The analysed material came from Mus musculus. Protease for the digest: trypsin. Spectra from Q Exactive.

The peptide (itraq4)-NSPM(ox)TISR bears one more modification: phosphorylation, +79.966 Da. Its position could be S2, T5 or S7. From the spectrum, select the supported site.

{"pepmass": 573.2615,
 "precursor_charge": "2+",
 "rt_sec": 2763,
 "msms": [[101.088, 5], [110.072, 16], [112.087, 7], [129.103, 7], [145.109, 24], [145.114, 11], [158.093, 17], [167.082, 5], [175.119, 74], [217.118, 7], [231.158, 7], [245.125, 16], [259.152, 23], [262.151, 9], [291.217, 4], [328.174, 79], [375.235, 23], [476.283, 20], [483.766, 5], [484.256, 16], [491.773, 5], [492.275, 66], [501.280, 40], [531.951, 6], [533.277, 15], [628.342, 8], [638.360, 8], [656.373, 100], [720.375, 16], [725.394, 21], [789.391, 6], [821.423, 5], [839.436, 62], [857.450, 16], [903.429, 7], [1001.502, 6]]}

S2 is the site: (itraq4)-NS(ph)PM(ox)TISR. Putting the modification on S2 matches y4 at 476.283 and y6 at 720.375; putting it on T5 does not. Looking at y3 at 375.235, y4 at 476.283 and y6 at 720.375, the match is with S2, not with S7.

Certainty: near certain
Peak assignments: 175.119 -> y1; 262.151 -> y2; 375.235 -> y3; 476.283 -> y4; 720.375 -> y6; 259.152 -> b1; 158.093 -> y1-17; 245.125 -> y2-17; 656.373 -> y6-64; 789.391 -> y7-98; 328.174 -> b2-98; 231.158 -> a1; 112.087 -> imm R-17; 145.109 -> tag ion